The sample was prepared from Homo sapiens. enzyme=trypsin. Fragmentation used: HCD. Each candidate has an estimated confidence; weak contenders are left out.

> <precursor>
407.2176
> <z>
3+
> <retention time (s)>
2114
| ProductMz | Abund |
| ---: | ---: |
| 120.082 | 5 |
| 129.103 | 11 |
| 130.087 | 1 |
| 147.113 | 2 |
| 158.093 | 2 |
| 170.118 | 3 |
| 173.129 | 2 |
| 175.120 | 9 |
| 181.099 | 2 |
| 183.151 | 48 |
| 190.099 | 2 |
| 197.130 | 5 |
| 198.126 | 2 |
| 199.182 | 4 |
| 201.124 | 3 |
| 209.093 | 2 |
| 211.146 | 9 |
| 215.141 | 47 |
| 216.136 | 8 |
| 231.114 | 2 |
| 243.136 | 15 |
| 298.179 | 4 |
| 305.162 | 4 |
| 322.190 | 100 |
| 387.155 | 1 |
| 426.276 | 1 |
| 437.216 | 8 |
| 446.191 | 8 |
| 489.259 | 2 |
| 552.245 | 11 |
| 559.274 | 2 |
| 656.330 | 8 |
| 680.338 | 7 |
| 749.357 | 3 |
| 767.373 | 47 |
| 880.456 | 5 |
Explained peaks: {"y1 +R": 175.120, "y2 +F": 322.190, "y3 +D": 437.216, "y4 +D": 552.245, "y5 +K": 680.338, "y6 +S": 767.373, "y7 +I": 880.456, "y8 2+ +P": 489.259, "b2 +IQ(+0.98)": 243.136, "y1-NH3": 158.093, "y2-NH3": 305.162, "y6-H2O": 749.357, "a2": 215.141, "internal IS-CO": 173.129, "internal PI-CO": 183.151, "internal SK-H2O": 198.126, "internal IS": 201.124, "internal PI": 211.146, "internal SK": 216.136, "internal PIS": 298.179, "internal PISK": 426.276, "internal SKDD": 446.191, "internal PISKDD": 656.330, "immonium F": 120.082}
Candidate: IQ(+0.98)PISKDDFR
Probability correct: 99%
Also possible: nothing close
PTMs: deamidation on Q2 | Formula: C54H86N14O18 | Precursor error: +5.3 ppm | Matched intensity: 91% | Cleavages seen: 8 of 9 | Precursor neutral mass: 1218.631 Da